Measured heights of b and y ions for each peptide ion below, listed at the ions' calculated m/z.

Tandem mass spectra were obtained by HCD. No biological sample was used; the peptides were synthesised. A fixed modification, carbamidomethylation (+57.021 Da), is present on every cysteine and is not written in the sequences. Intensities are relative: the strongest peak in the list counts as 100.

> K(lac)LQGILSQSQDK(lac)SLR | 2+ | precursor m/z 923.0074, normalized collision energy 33
175.119 100 y1
288.203 6 y2
314.207 41 b2
442.266 55 b3
499.287 66 b4
612.372 46 b5
725.456 8 b6
812.488 10 b7

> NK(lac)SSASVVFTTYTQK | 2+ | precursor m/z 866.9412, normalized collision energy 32
147.113 11 y1
275.171 1 y2
315.166 100 b2
376.219 20 y3
402.198 39 b3
539.282 9 y4
560.267 3 b5
587.311 5 y10++
640.330 20 y5
647.299 4 b6
666.346 2 y12++
741.378 21 y6
845.436 4 b8
888.446 23 y7
987.515 23 y8
1086.583 7 y9
1093.552 2 b10
1173.615 27 y10
1194.600 3 b11
1244.652 10 y11
1331.684 13 y12
1418.716 13 y13

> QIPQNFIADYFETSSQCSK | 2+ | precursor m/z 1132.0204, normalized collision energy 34
147.113 43 y1
234.145 22 y2
242.150 25 b2
394.175 79 y3
522.234 21 y4
609.266 46 y5
696.298 80 y6
797.346 71 y7
926.388 48 y8
1011.449 10 y17++
1073.457 66 y9
1236.520 60 y10
1351.547 48 y11
1422.584 100 y12
1535.668 41 y13
1796.780 14 y15

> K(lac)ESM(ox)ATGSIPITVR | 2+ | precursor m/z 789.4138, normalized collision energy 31
175.119 45 y1
274.187 8 y2
330.166 44 b2
375.235 13 y3
393.248 2 y7++
417.198 43 b3
488.319 5 y4
497.232 1 b9++
564.233 6 b4
585.372 100 y5
635.271 8 b5
652.824 1 b12++
698.456 7 y6
736.318 2 b6
785.488 14 y7
793.340 3 b7
842.509 70 y8
943.557 43 y9
1014.594 34 y10
1161.630 8 y11
1203.593 2 b11
1248.662 23 y12
1304.640 1 b12
1377.704 3 y13

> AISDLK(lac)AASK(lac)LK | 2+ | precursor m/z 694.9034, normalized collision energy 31
147.113 40 y1
185.128 76 b2
260.197 11 y2
272.160 19 b3
387.187 41 b4
445.271 14 y7++
460.313 12 y3
500.271 7 b5
501.813 6 y8++
547.345 30 y4
602.843 3 y10++
618.382 37 y5
689.419 100 y6
700.388 6 b6
771.425 4 b7
842.462 2 b8
889.535 66 y7
1002.619 17 y8
1117.646 10 y9
1204.678 42 y10
1317.762 1 y11

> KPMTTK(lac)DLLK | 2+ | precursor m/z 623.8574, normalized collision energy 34
147.113 70 y1
226.155 12 b2
260.197 16 y2
373.281 15 y3
437.721 9 b7++
550.805 11 b9++
559.810 39 y9++
688.424 10 y5
789.472 12 y6
874.434 32 b7
890.519 53 y7
987.518 28 b8
1021.560 51 y8
1100.602 22 b9
1118.613 100 y9